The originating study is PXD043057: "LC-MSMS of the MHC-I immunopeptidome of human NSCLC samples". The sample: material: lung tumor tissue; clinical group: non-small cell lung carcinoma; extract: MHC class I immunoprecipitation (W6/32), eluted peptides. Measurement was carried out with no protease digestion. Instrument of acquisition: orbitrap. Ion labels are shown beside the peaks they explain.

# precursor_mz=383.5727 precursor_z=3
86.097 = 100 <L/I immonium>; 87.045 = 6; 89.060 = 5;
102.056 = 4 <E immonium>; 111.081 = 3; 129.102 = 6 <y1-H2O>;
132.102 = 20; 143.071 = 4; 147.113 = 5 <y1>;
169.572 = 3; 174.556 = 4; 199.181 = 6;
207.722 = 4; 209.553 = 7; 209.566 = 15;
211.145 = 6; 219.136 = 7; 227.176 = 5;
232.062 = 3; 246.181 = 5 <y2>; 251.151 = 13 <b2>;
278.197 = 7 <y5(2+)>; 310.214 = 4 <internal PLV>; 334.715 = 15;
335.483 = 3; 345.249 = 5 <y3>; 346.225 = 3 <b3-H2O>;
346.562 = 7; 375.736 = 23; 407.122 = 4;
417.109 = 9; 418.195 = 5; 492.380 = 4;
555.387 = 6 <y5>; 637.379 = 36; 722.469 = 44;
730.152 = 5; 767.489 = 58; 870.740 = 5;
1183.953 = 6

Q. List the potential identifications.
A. HLLETPLVVK - 99%

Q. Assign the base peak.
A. The peak at m/z 86.097 belongs to L/I immonium, i.e. the immonium ion of leucine or isoleucine.

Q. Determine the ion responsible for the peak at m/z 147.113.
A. The ion y1 gives the peak at m/z 147.113; it corresponds to the last residue (K), charge 1+.